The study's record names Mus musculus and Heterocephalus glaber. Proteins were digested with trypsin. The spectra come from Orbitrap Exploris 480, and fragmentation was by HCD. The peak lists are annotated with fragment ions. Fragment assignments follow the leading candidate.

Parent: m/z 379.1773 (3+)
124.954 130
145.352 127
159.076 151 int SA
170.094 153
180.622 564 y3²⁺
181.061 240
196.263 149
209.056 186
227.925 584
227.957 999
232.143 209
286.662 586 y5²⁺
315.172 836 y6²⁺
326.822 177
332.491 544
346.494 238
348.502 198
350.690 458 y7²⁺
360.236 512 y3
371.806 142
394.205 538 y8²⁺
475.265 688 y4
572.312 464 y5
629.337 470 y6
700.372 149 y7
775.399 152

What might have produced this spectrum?
NM[Oxidation]SSAGPDGRK
Confidence in the match: confident, 99%

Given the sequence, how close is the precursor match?
The calculated m/z is 379.1769, so the error is +1.1 ppm.

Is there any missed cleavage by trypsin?
1, after R10.